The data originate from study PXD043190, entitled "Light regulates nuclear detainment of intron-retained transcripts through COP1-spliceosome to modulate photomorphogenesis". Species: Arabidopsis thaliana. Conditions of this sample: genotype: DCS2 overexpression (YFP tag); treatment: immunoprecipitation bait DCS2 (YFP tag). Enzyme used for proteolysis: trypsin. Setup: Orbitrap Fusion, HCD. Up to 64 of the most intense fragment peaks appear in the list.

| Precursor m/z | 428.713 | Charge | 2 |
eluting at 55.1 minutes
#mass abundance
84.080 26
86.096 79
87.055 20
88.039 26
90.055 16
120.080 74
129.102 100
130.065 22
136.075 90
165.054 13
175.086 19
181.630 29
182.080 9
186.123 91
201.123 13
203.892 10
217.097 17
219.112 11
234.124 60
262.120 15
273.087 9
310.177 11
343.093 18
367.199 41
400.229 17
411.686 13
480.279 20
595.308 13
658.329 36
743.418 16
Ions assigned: 182.080 -> y1 +Y, 310.177 -> y2 +K, 367.199 -> y3 +G, 480.279 -> y4 +I, 595.308 -> y5 +D, 262.120 -> b2 +NF, 658.329 -> b6-NH3, 87.055 -> a1, 234.124 -> a2, 186.123 -> int. GK, 84.080 -> imm(K-NH3), 86.096 -> imm(L/I), 88.039 -> imm(D), 120.080 -> imm(F), 136.075 -> imm(Y)
Likeliest peptide: NFDIGKY
Match confidence: very strong, 99%
Modifications: none
Chemical formula: C40H57N9O12
Calculated mass: 855.4127 Da
Share of listed intensity explained: 66%
Bonds covered: 5 of 6
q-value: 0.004
Peptide ends: one end was not made by the enzyme
Order not fixed by the main ion series: N1-F2